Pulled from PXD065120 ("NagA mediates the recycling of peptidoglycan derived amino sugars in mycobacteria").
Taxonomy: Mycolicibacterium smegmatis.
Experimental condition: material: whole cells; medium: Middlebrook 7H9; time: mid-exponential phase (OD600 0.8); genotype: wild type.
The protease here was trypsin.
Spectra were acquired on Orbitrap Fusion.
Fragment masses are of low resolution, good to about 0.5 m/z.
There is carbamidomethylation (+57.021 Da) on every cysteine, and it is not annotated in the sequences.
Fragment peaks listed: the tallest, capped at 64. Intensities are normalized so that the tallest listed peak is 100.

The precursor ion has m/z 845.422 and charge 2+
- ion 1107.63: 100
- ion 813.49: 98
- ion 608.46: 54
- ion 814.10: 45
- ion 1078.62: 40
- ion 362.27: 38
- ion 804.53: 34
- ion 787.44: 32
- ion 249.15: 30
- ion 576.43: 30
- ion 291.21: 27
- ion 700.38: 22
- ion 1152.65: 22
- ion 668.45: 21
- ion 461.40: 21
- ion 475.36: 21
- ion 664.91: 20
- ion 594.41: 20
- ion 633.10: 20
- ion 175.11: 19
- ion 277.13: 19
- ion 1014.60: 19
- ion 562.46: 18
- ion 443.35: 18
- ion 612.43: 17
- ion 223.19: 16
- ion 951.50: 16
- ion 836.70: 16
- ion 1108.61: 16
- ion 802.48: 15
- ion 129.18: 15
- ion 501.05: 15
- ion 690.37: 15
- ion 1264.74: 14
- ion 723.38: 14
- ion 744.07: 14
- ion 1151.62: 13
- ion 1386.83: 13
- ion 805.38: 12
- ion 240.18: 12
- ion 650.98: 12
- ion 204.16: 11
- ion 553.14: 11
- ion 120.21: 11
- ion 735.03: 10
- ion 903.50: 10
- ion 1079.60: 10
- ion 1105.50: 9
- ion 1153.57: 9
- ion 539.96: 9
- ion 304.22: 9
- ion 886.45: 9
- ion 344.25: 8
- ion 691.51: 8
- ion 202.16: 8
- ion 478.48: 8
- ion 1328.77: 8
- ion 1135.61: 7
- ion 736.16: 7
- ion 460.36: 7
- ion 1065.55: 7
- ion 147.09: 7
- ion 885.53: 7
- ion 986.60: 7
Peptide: M(ox)RPALSDYQHLASGK
Reliability: near certain
Formula: C72H116N22O23S
Calculated monoisotopic mass: 1688.8304 Da
Intensity explained: 37%
Bond coverage: 9 of 14
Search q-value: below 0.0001
Taxon: Mycolicibacterium smegmatis
Precursor neutral mass: 1688.829 Da
Residues whose order the peaks leave open: M1-R2, P3-L5, S6-D7, Y8-Q9
Identified fragments: {"a1": 120.21, "y1-H2O": 129.18, "y1": 147.09, "y2": 204.16, "y3": 291.21, "b2": 304.22, "y4-H2O": 344.25, "y4": 362.27, "y5": 475.36, "b9++": 539.96, "y6-H2O": 594.41, "b10++": 608.46, "y6": 612.43, "b11++": 664.91, "b12++": 700.38, "b13++": 744.07, "b7": 787.44, "precursor-H2O++": 836.70, "y8-H2O": 885.53, "y8-NH3": 886.45, "y8": 903.50, "b9": 1078.62, "b9 M+1": 1079.60, "y10": 1105.50, "b11": 1328.77, "y13": 1386.83}